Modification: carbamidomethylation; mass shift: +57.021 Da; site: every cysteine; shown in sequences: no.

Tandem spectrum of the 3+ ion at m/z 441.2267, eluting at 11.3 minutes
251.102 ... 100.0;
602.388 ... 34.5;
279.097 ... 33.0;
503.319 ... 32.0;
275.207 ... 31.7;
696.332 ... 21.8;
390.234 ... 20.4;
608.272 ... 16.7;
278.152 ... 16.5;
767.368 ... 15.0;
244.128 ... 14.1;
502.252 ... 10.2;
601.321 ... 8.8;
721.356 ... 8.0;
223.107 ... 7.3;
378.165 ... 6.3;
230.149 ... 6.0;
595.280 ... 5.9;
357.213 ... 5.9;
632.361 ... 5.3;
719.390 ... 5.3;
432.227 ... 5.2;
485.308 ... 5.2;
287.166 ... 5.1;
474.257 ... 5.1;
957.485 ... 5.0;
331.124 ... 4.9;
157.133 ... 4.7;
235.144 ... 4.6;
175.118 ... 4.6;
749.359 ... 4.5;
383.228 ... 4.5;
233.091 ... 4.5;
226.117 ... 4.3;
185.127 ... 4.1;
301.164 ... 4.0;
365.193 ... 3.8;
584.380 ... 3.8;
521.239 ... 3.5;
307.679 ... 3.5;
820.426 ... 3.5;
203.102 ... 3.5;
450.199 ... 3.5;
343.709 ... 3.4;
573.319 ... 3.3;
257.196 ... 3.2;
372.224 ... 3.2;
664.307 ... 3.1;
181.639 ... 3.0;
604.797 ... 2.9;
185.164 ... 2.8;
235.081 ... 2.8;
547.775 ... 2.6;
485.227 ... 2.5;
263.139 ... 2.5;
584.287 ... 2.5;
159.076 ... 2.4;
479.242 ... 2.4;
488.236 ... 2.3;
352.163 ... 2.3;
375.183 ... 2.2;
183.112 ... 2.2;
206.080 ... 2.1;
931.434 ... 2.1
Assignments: y6 at 608.272 | y2 at 278.152 | b4 at 502.252 | b5 at 601.321 | y7 at 721.356 | a4 at 474.257 | y9 at 957.485 | b5^2 at 301.164 | b3 at 365.193 | y5 at 521.239 | y8 at 820.426 | y4 at 450.199 | y11^2 at 604.797 | y10^2 at 547.775 | b4-NH3 at 485.227 | y9^2 at 479.242
First choice: INHHVISAGDMK, high
Theoretical neutral mass: 1320.6609 Da | Explained intensity: 18% | Bonds covered: 9 of 11 | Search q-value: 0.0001 | Protein: Uncharacterized protein YMR209C (YMR209C, Q03648) | Location: 236-247 | Measured neutral mass: 1320.658 Da

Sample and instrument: The sample originates from Saccharomyces cerevisiae. Conditions of this sample: strain: BY4741; material: isolated vacuoles; genotype: vps35 deletion; time: stationary phase. Proteolysis was carried out with trypsin. Fragmentation by HCD; spectra measured on Orbitrap Eclipse.